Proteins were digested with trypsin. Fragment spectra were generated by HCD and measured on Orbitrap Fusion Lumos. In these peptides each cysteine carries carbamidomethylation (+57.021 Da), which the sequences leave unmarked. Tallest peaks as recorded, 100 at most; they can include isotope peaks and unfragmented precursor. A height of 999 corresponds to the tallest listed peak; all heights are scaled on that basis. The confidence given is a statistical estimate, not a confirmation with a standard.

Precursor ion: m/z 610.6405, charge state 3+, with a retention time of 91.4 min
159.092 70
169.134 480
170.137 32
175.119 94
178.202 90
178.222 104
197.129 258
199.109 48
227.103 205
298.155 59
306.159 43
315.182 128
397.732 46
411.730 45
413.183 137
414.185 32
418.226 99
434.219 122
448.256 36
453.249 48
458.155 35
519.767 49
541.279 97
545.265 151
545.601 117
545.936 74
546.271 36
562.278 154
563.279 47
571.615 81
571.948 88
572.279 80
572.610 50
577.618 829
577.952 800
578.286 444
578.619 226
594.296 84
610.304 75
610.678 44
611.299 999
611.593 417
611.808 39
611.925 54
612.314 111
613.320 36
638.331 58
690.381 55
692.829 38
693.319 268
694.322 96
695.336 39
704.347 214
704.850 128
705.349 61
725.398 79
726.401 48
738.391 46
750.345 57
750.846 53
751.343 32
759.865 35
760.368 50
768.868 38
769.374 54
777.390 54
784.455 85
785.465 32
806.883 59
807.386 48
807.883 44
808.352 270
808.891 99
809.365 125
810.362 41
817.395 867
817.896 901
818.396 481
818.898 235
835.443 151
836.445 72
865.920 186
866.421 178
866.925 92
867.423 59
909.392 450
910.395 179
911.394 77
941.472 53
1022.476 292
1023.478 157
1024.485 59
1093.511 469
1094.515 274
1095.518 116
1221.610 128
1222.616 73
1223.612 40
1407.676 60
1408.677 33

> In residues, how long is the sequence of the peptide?
A total of 15 residues.

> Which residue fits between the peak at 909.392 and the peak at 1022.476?
It works out to 113.084, which fits leucine or isoleucine (L/I) (residue mass 113.084).

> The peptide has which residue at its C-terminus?
R, arginine.

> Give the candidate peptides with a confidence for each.
VPPEWKALTDMQQMR
Estimated confidence: very high
Could also be: none found

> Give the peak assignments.
175.119 is y1; 306.159 is y2; 434.219 is y3; 562.278 is y4; 693.319 is y5; 808.352 is y6; 909.392 is y7; 1022.476 is y8; 1093.511 is y9; 1221.610 is y10; 1407.676 is y11; 704.347 is y11(2+); 768.868 is y12(2+); 817.395 is y13(2+); 545.265 is y13(3+); 865.920 is y14(2+); 577.618 is y14(3+); 197.129 is b2; 695.336 is y11-H2O(2+); 759.865 is y12-H2O(2+); 169.134 is a2; 199.109 is int. PE-CO; 227.103 is int. PE; 315.182 is int. WK; 413.183 is int. PEW; 541.279 is int. PEWK; 612.314 is int. PEWKA; 638.331 is int. PPEWK; 725.398 is int. PEWKAL; 159.092 is immonium W; 170.137 is a2 iso1; 414.185 is int. PEW iso1; 545.601 is y13(3+) iso1; 545.936 is y13(3+) iso2; 546.271 is y13(3+) iso3; 563.279 is y4 iso1; 577.952 is y14(3+) iso1; 578.286 is y14(3+) iso2; 578.619 is y14(3+) iso3; 613.320 is int. PEWKA iso1; 694.322 is y5 iso1; 704.850 is y11(2+) iso1; 705.349 is y11(2+) iso2; 726.401 is int. PEWKAL iso1; 760.368 is y12-H2O(2+) iso1; 769.374 is y12(2+) iso1; 817.896 is y13(2+) iso1; 818.396 is y13(2+) iso2; 818.898 is y13(2+) iso3; 866.421 is y14(2+) iso1; 866.925 is y14(2+) iso2; 867.423 is y14(2+) iso3; 910.395 is y7 iso1; 911.394 is y7 iso2; 1023.478 is y8 iso1; 1024.485 is y8 iso2; 1094.515 is y9 iso1; 1095.518 is y9 iso2; 1222.616 is y10 iso1; 1223.612 is y10 iso2; 1408.677 is y11 iso1